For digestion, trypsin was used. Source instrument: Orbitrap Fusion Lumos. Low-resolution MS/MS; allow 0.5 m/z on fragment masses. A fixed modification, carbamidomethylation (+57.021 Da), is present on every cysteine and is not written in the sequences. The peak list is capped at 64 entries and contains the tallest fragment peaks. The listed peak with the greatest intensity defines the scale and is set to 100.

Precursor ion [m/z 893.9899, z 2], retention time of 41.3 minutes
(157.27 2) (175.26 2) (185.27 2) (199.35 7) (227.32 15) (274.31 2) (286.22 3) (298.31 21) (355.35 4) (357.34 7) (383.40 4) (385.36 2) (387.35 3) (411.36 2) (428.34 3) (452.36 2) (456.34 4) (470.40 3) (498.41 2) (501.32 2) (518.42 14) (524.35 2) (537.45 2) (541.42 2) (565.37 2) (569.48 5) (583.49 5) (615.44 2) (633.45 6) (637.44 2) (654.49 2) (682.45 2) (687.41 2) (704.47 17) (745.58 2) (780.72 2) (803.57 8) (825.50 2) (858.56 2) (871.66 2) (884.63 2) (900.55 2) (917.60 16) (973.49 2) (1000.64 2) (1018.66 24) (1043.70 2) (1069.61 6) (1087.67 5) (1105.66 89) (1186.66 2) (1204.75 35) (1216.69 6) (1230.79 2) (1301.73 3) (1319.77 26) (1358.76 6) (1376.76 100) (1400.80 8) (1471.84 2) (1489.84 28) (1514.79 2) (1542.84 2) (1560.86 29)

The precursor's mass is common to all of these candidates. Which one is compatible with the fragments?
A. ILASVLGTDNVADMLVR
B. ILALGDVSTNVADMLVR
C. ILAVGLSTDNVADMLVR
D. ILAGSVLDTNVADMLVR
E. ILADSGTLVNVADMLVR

B fits best.

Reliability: 0.99
Assigned peaks: y1 = 175.26, a2 = 199.35, b2 = 227.32, y2 = 274.31, b3 = 298.31, a4 = 383.40, y3 = 387.35, b4 = 411.36, y4 = 518.42, b6 = 583.49, y5-H2O = 615.44, y5 = 633.45, b7 = 682.45, y6 = 704.47, y14^2 = 745.58, y7 = 803.57, y8-NH3 = 900.55, y8 = 917.60, y9-H2O = 1000.64, y9 = 1018.66, y10-H2O = 1087.67, y10 = 1105.66, y11-H2O = 1186.66, y11 = 1204.75, y12-H2O = 1301.73, y12 = 1319.77, y13-H2O = 1358.76, y13 = 1376.76, b14 = 1400.80, y14-H2O = 1471.84, y14 = 1489.84, y15 = 1560.86